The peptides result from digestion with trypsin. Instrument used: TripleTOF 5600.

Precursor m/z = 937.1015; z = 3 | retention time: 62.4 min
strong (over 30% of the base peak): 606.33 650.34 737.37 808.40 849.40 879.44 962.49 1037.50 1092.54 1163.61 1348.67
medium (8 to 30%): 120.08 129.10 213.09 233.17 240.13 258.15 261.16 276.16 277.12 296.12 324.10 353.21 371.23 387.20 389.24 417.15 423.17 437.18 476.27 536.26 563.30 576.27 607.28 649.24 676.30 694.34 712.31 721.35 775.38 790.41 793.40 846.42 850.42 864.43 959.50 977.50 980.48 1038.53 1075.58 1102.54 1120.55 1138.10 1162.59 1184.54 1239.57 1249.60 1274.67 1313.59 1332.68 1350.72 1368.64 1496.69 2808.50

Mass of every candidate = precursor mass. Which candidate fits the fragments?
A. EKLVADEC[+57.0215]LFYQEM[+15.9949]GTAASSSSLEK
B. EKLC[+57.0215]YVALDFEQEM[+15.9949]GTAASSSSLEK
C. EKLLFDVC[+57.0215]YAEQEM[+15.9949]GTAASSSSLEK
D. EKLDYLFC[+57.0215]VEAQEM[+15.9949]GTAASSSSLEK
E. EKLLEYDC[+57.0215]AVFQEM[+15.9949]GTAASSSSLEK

B fits best.

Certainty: near certain
Peak labels: y2 276.16, y3 389.24, y4 476.27, y5 563.30, y6 650.34, y7 737.37, y8 808.40, y9 879.44, y10 980.48, y11 1037.50, y12 1184.54, y13 1313.59, b3 371.23, b6 793.40, b7 864.43, b8 977.50, b9 1092.54, b11 1368.64, b12 1496.69, y1-H2O 129.10, y8-H2O 790.41, y10-H2O 962.49, y14-H2O²⁺ 712.31, b2-H2O 240.13, b3-H2O 353.21, b5-H2O 676.30, b6-H2O 775.38, b7-H2O 846.42, b8-H2O 959.50, int FE 277.12, int C[+57.0215]Y 324.10, int C[+57.0215]YV 423.17, int LC[+57.0215]Y 437.18, imm F 120.08